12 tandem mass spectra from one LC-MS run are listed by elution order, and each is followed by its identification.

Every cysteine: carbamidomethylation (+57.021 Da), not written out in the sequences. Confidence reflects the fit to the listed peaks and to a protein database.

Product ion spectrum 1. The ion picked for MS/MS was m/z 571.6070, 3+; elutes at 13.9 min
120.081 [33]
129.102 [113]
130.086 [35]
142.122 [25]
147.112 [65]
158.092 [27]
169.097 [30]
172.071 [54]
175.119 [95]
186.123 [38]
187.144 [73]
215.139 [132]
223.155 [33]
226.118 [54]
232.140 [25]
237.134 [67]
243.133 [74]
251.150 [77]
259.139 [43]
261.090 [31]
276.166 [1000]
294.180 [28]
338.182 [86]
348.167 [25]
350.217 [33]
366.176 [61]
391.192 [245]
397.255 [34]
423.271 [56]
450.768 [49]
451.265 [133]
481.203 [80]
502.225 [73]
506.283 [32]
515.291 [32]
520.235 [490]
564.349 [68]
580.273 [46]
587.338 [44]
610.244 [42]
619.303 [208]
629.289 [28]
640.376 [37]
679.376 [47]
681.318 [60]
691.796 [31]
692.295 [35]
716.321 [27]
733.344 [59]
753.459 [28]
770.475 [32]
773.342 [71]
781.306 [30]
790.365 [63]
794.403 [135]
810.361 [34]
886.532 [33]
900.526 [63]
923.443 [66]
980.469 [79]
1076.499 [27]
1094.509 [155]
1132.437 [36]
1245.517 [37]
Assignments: y1 = 175.119; y2 = 276.166; y3 = 391.192; y4 = 520.235; y5 = 619.303; y6 = 733.344; y7 = 790.365; b2 = 215.139; b4 = 451.265; b5 = 564.349; b6 = 679.376; b7 = 794.403; b8 = 923.443; b9 = 980.469; b10 = 1094.509; y1-NH3 = 158.092; y2-NH3 = 259.139; y4-H2O = 502.225; y6-NH3 = 716.321; y7-NH3 = 773.342; y10-NH3 = 1132.437; y11-NH3 = 1245.517; y12-NH3²⁺ = 691.796; b10-H2O = 1076.499; a2 = 187.144; a4 = 423.271; internal GN = 172.071; internal HL-CO = 223.155; internal VH = 237.134; internal HL = 251.150; internal TVH = 338.182; internal VHL = 350.217; internal HLD = 366.176; internal HLDD = 481.203; y12-NH3²⁺ iso1 = 692.295
Top hit: ITVHLDDEGNVEDTR
Conf.: high, 99%
From protein: Ni/Fe hydrogenase subunit alpha (DNK57_05510, A0A842YQQ1); Observed mass: 1711.799 Da

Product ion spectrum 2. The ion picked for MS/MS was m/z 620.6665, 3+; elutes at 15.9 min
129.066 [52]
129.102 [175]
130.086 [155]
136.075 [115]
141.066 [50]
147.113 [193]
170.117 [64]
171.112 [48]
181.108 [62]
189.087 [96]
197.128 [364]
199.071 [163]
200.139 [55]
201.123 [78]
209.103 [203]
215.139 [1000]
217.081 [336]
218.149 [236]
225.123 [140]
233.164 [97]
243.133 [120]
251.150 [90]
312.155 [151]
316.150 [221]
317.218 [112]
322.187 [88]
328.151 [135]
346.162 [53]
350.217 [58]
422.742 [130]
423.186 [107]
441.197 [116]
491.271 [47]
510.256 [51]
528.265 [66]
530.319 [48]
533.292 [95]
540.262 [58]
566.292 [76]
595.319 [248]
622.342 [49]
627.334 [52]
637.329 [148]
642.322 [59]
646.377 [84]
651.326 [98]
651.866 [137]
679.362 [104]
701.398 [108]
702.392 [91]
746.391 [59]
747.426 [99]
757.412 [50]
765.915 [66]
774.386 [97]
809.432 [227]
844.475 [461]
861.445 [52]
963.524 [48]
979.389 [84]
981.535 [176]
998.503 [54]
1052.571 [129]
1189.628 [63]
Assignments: y1 = 147.113; y2 = 218.149; y3 = 317.218; y5 = 533.292; y6 = 646.377; y7 = 747.426; y8 = 844.475; y8²⁺ = 422.742; y9 = 981.535; y9²⁺ = 491.271; y10 = 1052.571; y11 = 1189.628; y11²⁺ = 595.319; y12²⁺ = 651.866; y13²⁺ = 701.398; y14²⁺ = 765.915; y15²⁺ = 809.432; b2 = 243.133; y1-H2O = 129.102; y1-NH3 = 130.086; y2-H2O = 200.139; y2-NH3 = 201.123; y9-H2O = 963.524; b2-H2O = 225.123; b3-H2O = 312.155; b4-H2O = 441.197; b5-H2O = 540.262; b8-H2O = 861.445; b9-H2O = 998.503; a2 = 215.139; internal VA = 171.112; internal HA-CO = 181.108; internal SE-CO = 189.087; internal SE-H2O = 199.071; internal HA = 209.103; internal SE = 217.081; internal IH = 251.150; internal SEV = 316.150; internal IHA = 322.187; internal HAH = 346.162; internal VIH = 350.217; internal PTLSE = 528.265; internal PTLSEV = 627.334
Top hit: ELSEVIHAHPTLSEVAK
Conf.: high, 99%
From protein: Dihydrolipoyl dehydrogenase (lpdA, B5Y9P9); Observed mass: 1858.978 Da

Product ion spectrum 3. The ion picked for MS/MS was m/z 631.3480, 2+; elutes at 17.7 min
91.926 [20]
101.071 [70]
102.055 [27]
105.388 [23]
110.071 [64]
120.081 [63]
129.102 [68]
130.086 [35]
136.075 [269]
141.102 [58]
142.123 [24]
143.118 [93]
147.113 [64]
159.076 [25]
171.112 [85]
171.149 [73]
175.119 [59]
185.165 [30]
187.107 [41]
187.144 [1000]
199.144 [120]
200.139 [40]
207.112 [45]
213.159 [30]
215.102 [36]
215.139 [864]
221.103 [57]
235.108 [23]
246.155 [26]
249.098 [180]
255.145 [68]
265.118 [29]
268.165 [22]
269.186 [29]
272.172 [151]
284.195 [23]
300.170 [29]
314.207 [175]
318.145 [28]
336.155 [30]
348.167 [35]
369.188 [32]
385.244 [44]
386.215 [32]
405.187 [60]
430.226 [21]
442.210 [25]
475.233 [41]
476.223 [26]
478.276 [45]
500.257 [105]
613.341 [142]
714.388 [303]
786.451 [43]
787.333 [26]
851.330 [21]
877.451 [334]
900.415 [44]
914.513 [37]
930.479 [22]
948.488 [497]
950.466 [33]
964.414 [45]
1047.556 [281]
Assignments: y1 = 175.119; y2 = 272.172; y3 = 386.215; y4 = 500.257; y5 = 613.341; y6 = 714.388; y7 = 877.451; y8 = 948.488; y9 = 1047.556; b2 = 215.139; b3 = 314.207; b4 = 385.244; y2-NH3 = 255.145; y3-NH3 = 369.188; y7-H2O²⁺ = 430.226; y8-H2O = 930.479; a2 = 187.144; internal VA-CO = 143.118; internal VA = 171.112; internal LV-CO = 185.165; internal AY-CO = 207.112; internal LV = 213.159; internal AY = 235.108; internal YT = 265.118; internal LVA = 284.195; internal AYT-H2O = 318.145; internal AYT = 336.155; imm Y = 136.075
Top hit: TLVAYTLNNPR
Conf.: high, 99%
From protein: Putrescine aminotransferase (Putrescine--2-oxoglutaricacid transaminase) (PATase) (PAT) (COPRO5265_0652, B5Y8A4); Observed mass: 1260.681 Da

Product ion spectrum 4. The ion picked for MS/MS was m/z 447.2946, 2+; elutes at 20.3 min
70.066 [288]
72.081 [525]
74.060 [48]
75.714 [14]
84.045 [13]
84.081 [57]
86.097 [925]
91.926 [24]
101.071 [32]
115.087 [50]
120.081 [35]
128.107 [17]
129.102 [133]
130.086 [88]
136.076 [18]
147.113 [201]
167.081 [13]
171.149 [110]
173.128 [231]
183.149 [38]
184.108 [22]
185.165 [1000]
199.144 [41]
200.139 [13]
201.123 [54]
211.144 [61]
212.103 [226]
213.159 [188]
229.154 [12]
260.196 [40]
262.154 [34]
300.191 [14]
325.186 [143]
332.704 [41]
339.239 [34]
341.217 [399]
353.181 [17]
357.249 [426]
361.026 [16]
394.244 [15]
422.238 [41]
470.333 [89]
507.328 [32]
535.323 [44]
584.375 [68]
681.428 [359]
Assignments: y1 = 147.113; y2 = 260.196; y3 = 357.249; y4 = 470.333; y5 = 584.375; y6 = 681.428; y6²⁺ = 341.217; b2 = 213.159; y1-H2O = 129.102; y1-NH3 = 130.086; y3-H2O = 339.239; y6-NH3²⁺ = 332.704; a2 = 185.165; internal LP-CO = 183.149; internal PN-CO = 184.108; internal LP = 211.144; internal PN = 212.103; internal PNL = 325.186; internal PNLP = 422.238; internal PNLPL = 535.323; imm P = 70.066; imm V = 72.081; imm K-NH3 = 84.081; imm L/I = 86.097
Top hit: LVPNLPLK
Conf.: high, 99%
From protein: FAD dependent oxidoreductase (TEPIRE1_0625, F4LVR3); Observed mass: 892.575 Da

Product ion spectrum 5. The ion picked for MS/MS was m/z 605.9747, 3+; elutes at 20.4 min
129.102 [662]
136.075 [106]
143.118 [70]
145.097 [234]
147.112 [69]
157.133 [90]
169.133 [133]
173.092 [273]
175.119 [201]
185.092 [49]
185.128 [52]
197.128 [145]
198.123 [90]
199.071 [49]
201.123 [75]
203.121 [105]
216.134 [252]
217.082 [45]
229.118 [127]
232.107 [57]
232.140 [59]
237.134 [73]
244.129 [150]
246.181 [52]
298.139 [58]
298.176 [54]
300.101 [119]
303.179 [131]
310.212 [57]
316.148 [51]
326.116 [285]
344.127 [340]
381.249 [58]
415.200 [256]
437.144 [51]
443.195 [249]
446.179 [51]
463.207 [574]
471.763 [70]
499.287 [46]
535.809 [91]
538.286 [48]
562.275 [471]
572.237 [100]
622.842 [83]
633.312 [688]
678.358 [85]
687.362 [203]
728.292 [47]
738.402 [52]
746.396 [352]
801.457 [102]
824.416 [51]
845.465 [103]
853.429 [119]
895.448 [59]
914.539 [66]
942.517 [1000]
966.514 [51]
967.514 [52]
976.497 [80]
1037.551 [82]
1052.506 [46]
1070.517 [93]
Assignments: y1 = 175.119; y2 = 232.140; y3 = 303.179; y4 = 463.207; y4²⁺ = 232.107; y5 = 562.275; y6 = 633.312; y7 = 746.396; y8 = 845.465; y9 = 942.517; y9²⁺ = 471.763; y10²⁺ = 535.809; y12²⁺ = 622.842; y13²⁺ = 687.362; b3 = 344.127; b4 = 443.195; b5 = 572.237; b10 = 1070.517; y4-NH3 = 446.179; y13-H2O²⁺ = 678.358; b3-H2O = 326.116; b7-H2O = 728.292; b10-H2O = 1052.506; a2 = 185.092; a4 = 415.200; internal IA-CO = 157.133; internal PV-CO = 169.133; internal IA = 185.128; internal PV = 197.128; internal SK-H2O = 198.123; internal ES-H2O = 199.071; internal VE-CO = 201.123; internal SK = 216.134; internal ES = 217.082; internal VE = 229.118; internal VES-H2O = 298.139; internal PVI = 310.212; internal VES = 316.148; internal PVIA = 381.249
Top hit: (pyro)-QTMVESSKPVIAVCAGR
Conf.: high, 99%
From protein: CobW/HypB/UreG nucleotide-binding domain-containing protein (COPRO5265_1089, B5Y9F3); Observed mass: 1814.902 Da
Likely also present: TAAIDSLYEVK (2+), giving y1 = 147.112; b2 = 173.092; b3 = 244.129; y2 = 246.181; y4 = 538.286; y6 = 738.402; y7 = 853.429; y8 = 966.514; y9 = 1037.551

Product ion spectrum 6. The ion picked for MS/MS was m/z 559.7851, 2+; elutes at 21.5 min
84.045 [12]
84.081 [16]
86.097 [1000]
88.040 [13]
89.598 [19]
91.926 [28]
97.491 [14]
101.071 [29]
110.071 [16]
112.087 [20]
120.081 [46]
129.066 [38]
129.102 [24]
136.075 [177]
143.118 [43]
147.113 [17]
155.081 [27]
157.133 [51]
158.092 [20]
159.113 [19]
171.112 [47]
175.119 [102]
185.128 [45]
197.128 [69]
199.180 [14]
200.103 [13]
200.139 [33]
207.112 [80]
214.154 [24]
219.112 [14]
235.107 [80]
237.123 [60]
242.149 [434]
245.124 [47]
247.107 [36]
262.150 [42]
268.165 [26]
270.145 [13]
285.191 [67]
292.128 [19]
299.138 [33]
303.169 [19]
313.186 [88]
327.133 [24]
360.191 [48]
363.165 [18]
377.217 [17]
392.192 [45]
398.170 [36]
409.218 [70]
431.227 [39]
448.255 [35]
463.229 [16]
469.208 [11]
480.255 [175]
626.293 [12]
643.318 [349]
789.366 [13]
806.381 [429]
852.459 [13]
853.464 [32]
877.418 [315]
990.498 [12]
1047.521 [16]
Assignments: y1 = 175.119; y2 = 262.150; y3 = 409.218; y4 = 480.255; y5 = 643.318; y6 = 806.381; y7 = 877.418; y8 = 990.498; y9 = 1047.521; b2 = 129.066; b3 = 242.149; b4 = 313.186; y1-NH3 = 158.092; y2-NH3 = 245.124; y3-NH3 = 392.192; y4-NH3 = 463.229; y5-NH3 = 626.293; a2 = 101.071; a3 = 214.154; a4 = 285.191; internal GL-CO = 143.118; internal LA-CO = 157.133; internal GL = 171.112; internal LA = 185.128; internal AY-CO = 207.112; internal AF = 219.112; internal AY = 235.107; internal YY-CO = 299.138; internal YY = 327.133; internal AYY = 398.170; internal AYYA = 469.208; imm L/I = 86.097; imm R-NH3 = 112.087; imm F = 120.081; imm Y = 136.075
Top hit: AGLAYYAFSR
Conf.: high, 99%
From protein: Peptidase M16 domain protein (Cthe_0986, A3DE39); Observed mass: 1117.556 Da

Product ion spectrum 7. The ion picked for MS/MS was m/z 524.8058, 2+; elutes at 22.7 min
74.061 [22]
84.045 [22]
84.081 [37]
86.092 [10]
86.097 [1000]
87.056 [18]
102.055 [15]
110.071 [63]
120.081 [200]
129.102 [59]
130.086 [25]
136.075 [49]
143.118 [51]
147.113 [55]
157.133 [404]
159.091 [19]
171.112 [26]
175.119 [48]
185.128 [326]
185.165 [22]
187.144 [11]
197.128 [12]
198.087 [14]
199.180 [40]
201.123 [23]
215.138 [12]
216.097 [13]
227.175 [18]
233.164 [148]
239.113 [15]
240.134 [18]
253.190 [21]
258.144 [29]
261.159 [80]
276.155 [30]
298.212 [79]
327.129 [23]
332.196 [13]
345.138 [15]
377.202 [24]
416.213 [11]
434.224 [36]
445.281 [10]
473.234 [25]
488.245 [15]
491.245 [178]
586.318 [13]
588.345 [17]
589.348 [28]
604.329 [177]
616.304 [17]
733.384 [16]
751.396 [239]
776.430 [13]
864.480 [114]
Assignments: y1 = 147.113; y2 = 276.155; y3 = 377.202; y4 = 434.224; y5 = 491.245; y6 = 604.329; y7 = 751.396; y8 = 864.480; b2 = 185.128; b3 = 298.212; b4 = 445.281; y1-H2O = 129.102; y1-NH3 = 130.086; y2-H2O = 258.144; y4-H2O = 416.213; y5-H2O = 473.234; y6-H2O = 586.318; y7-H2O = 733.384; a2 = 157.133; internal IG-CO = 143.118; internal IG = 171.112; internal GGT-H2O = 198.087; internal LI-CO = 199.180; internal GGT = 216.097; internal LI = 227.175; internal IF-CO = 233.164; internal IF = 261.159; internal GGTE = 345.138; imm T = 74.061; imm E-H2O = 84.045; imm K-NH3 = 84.081; imm L/I = 86.097; imm E = 102.055; imm F = 120.081
Top hit: ALIFIGGTEK
Conf.: high, 99%
From protein: Cyclic 2,3-diphosphoglycerate synthetase (cpgS, O26325); Observed mass: 1047.597 Da

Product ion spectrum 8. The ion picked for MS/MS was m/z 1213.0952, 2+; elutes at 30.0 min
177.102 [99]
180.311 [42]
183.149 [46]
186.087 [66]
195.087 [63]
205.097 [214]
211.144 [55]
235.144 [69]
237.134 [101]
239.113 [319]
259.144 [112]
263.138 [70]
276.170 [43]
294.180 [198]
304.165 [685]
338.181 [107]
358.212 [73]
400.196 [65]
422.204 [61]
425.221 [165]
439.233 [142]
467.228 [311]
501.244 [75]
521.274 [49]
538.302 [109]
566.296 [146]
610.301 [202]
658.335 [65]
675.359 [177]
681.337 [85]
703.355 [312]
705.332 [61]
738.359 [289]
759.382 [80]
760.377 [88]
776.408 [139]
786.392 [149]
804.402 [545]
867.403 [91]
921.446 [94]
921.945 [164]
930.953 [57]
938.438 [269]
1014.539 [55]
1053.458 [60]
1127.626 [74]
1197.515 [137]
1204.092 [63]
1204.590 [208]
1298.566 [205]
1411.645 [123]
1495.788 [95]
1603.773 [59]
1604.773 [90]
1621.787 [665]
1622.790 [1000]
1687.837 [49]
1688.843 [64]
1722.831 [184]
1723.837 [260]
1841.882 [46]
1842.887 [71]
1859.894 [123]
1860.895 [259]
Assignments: y2 = 294.180; y3 = 425.221; y5 = 610.301; y6 = 681.337; y7 = 738.359; y8 = 867.403; y9 = 938.438; y10 = 1053.458; y12 = 1197.515; y13 = 1298.566; y14 = 1411.645; y16 = 1621.787; y17 = 1722.831; y18 = 1859.894; b2 = 205.097; b3 = 304.165; b4 = 467.228; b5 = 566.296; b6 = 703.355; b7 = 804.402; b9 = 1014.539; b10 = 1127.626; b16 = 1687.837; y16-H2O = 1603.773; y16-NH3 = 1604.773; y18-H2O = 1841.882; y18-H2O²⁺ = 921.446; b7-H2O = 786.392; a2 = 177.102; a3 = 276.170; a4 = 439.233; a5 = 538.302; a6 = 675.359; a7 = 776.408; precursor-H2O²⁺ = 1204.092; precursor-NH3²⁺ = 1204.590; internal PI-CO = 183.149; internal GQ = 186.087; internal PI = 211.144; internal VY-CO = 235.144; internal VH = 237.134; internal HT = 239.113; internal VY = 263.138; internal VHT = 338.181; internal YVH = 400.196; internal YVHT = 501.244; y18-H2O²⁺ iso1 = 921.945; y16 iso1 = 1622.790; b16 iso1 = 1688.843; y17 iso1 = 1723.837; y18-H2O iso1 = 1842.887; y18 iso1 = 1860.895
Top hit: GFVYVHTPIITGSDAEGAGQMFK
Conf.: high, 99%
From protein: Asparagine--tRNA ligase (asnS, A3DBI2); Observed mass: 2424.176 Da

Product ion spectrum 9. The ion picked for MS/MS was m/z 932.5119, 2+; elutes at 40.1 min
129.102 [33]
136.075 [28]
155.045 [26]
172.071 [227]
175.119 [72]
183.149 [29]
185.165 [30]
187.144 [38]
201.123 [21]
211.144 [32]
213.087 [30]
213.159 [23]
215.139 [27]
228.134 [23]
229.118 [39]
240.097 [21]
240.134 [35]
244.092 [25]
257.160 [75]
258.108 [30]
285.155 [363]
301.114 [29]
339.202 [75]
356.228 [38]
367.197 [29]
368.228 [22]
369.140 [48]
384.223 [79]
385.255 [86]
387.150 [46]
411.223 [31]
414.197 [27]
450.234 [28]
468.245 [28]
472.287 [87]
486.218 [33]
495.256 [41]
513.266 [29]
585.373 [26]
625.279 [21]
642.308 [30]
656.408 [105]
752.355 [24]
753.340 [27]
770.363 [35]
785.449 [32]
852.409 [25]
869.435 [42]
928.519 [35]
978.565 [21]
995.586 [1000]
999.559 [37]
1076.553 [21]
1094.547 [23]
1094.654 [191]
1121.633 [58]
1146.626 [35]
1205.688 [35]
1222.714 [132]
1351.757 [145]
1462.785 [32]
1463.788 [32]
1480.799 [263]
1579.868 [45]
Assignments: y1 = 175.119; y3 = 385.255; y4 = 472.287; y5 = 585.373; y6 = 656.408; y7 = 785.449; y9 = 995.586; y10 = 1094.654; y11 = 1222.714; y12 = 1351.757; y13 = 1480.799; y14 = 1579.868; b2 = 172.071; b3 = 285.155; b4 = 384.223; b5 = 513.266; b6 = 642.308; b7 = 770.363; b8 = 869.435; y3-NH3 = 368.228; y9-NH3 = 978.565; y11-NH3 = 1205.688; y13-H2O = 1462.785; b2-NH3 = 155.045; b4-NH3 = 367.197; b5-H2O = 495.256; b6-NH3 = 625.279; b7-H2O = 752.355; b7-NH3 = 753.340; b8-NH3 = 852.409; a3 = 257.160; a4 = 356.228; internal PL-CO = 183.149; internal LV-CO = 185.165; internal LS = 201.123; internal PL = 211.144; internal LV = 213.159; internal NL = 228.134; internal VE = 229.118; internal EQ-H2O = 240.097; internal EQ = 258.108; internal EEQ-H2O = 369.140; internal EEQ = 387.150; internal PLEA = 411.223; internal VEEQ = 486.218; y13-H2O iso1 = 1463.788
Top hit: GNLVEEQVPLEALSPLR
Conf.: high, 99%
From protein: Methyl-coenzyme M reductase I subunit beta (mcrB, O27236); Observed mass: 1863.009 Da

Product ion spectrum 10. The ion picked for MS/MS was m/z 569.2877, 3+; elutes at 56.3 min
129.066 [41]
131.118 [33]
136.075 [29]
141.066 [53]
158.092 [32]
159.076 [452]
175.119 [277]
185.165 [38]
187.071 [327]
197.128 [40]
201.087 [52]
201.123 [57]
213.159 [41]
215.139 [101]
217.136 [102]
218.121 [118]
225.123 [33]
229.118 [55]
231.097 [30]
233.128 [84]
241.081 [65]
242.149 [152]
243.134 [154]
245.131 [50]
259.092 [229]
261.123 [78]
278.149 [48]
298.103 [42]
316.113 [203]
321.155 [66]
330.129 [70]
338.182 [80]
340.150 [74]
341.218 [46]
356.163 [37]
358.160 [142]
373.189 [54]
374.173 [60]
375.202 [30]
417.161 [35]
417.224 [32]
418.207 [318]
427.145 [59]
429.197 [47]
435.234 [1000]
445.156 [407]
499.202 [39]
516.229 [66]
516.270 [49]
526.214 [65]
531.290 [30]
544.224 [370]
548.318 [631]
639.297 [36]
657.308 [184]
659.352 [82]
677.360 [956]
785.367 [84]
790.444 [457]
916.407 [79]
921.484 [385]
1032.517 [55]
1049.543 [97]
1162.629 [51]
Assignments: y1 = 175.119; y2 = 338.182; y3 = 435.234; y3²⁺ = 218.121; y4 = 548.318; y5 = 677.360; y6 = 790.444; y7 = 921.484; y8 = 1049.543; y9 = 1162.629; b2 = 187.071; b3 = 316.113; b4 = 445.156; b5 = 544.224; b6 = 657.308; b7 = 785.367; b8 = 916.407; y1-NH3 = 158.092; y2-NH3 = 321.155; y3-H2O = 417.224; y3-NH3 = 418.207; y4-NH3 = 531.290; y5-H2O = 659.352; y8-NH3 = 1032.517; y8-H2O²⁺ = 516.270; b3-H2O = 298.103; b4-H2O = 427.145; b5-H2O = 526.214; b6-H2O = 639.297; a2 = 159.076; a4 = 417.161; a5 = 516.229; internal VL-CO = 185.165; internal AE = 201.087; internal EV-CO = 201.123; internal VL = 213.159; internal LE-CO = 215.139; internal ML-CO = 217.136; internal LE-H2O = 225.123; internal EV = 229.118; internal EE-CO = 231.097; internal PY-CO = 233.128; internal EE-H2O = 241.081; internal LQ = 242.149; internal LE = 243.134; internal ML = 245.131; internal EE = 259.092; internal PY = 261.123; internal AEE = 330.129; internal EEV-H2O = 340.150; internal VLQ = 341.218; internal MLE-H2O = 356.163; internal EEV = 358.160; internal LQM = 373.189; internal MLE = 374.173; internal AEEV = 429.197; imm Y = 136.075
Top hit: DAEEVLQMLEIPYR
Conf.: high, 99%
From protein: Serine--tRNA ligase (serS, A3DI04); Observed mass: 1704.841 Da

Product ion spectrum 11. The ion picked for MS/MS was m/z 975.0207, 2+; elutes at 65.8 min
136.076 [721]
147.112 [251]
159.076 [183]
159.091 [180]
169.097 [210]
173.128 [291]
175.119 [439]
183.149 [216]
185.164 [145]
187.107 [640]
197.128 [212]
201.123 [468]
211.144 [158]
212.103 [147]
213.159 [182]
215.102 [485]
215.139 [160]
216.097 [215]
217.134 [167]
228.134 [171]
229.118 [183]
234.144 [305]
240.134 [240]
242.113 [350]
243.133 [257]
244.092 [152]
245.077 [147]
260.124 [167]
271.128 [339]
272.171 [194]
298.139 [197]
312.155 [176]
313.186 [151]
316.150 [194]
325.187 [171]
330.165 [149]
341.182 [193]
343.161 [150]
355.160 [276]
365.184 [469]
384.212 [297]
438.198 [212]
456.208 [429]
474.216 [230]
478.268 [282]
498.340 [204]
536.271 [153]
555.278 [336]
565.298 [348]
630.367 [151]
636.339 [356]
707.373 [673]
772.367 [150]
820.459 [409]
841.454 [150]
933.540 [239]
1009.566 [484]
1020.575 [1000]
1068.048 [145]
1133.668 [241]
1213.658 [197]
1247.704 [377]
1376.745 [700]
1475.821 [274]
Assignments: y1 = 147.112; y2 = 234.144; y3 = 365.184; y4 = 478.268; y5 = 565.298; y6 = 636.339; y7 = 707.373; y8 = 820.459; y9 = 933.540; y10 = 1020.575; y11 = 1133.668; y12 = 1247.704; y13 = 1376.745; y14 = 1475.821; b2 = 215.102; b3 = 316.150; b5 = 474.216; b3-H2O = 298.139; b4-H2O = 355.160; b5-H2O = 456.208; b6-H2O = 555.278; a2 = 187.107; internal TG = 159.076; internal VT-CO = 173.128; internal VT = 201.123; internal EN-CO = 216.097; internal NI = 228.134; internal VE = 229.118; internal TGT-H2O = 242.113; internal EN = 244.092; internal TGT = 260.124; internal TVE-H2O = 312.155; internal TVE = 330.165; internal VEN = 343.161
Top hit: DVTGTVENISLIAASIMSK
Conf.: high, 99%
From protein: Pyrimidine-nucleoside phosphorylase (pdp, L7VRC3); Observed mass: 1948.027 Da

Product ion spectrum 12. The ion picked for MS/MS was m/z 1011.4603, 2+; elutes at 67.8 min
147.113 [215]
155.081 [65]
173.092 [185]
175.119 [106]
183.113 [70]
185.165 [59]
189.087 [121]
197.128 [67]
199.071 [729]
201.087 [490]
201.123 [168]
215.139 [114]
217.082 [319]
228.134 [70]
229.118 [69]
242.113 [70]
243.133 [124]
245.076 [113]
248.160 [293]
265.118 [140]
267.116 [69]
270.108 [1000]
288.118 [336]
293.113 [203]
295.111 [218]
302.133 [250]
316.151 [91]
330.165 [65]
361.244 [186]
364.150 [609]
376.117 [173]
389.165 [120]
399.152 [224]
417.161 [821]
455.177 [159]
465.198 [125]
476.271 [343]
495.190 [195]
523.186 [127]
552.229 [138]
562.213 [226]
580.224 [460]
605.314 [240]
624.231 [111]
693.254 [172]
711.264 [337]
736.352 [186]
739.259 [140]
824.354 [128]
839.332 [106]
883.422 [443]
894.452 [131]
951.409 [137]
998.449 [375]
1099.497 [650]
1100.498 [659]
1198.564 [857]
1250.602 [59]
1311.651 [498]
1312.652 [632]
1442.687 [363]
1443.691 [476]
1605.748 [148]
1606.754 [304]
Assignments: y1 = 147.113; y2 = 248.160; y3 = 361.244; y4 = 476.271; y5 = 605.314; y6 = 736.352; y7 = 883.422; y8 = 998.449; y9 = 1099.497; y10 = 1198.564; y11 = 1311.651; y12 = 1442.687; y13 = 1605.748; b2 = 217.082; b3 = 288.118; b4 = 417.161; b5 = 580.224; b6 = 711.264; b7 = 824.354; b2-H2O = 199.071; b3-H2O = 270.108; b4-H2O = 399.152; b5-H2O = 562.213; b6-H2O = 693.254; a2 = 189.087; a4 = 389.165; a5 = 552.229; internal TA-H2O = 155.081; internal TA = 173.092; internal VT-H2O = 183.113; internal LT-H2O = 197.128; internal AE = 201.087; internal VT = 201.123; internal LT = 215.139; internal DL = 229.118; internal ED = 245.076; internal EY-CO = 265.118; internal YM-CO = 267.116; internal EY = 293.113; internal YM = 295.111; internal TAE = 302.133; internal VTD = 316.151; internal DLT = 330.165; internal AEY = 364.150; internal MED = 376.117; internal TAEY = 465.198; internal AEYM = 495.190; internal DFME = 523.186; y9 iso1 = 1100.498; y11 iso1 = 1312.652; y12 iso1 = 1443.691
Top hit: DTAEYMIVTDFMEDLTK
Conf.: high, 99%
From protein: PpiC-type peptidyl-prolyl cis-trans isomerase (Cthe_0555, A3DCW2); Observed mass: 2020.906 Da

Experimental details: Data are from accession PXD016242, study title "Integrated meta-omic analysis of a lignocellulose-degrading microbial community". The sample: organism: SEM1b microbial consortium (Ruminiclostridium thermocellum, Coprothermobacter proteolyticus, Methanothermobacter thermautotrophicus and others); material: cells from culture; medium: spruce cellulose medium; time: 18 h. The protease here was trypsin. Instrument: Q Exactive; fragmentation: HCD.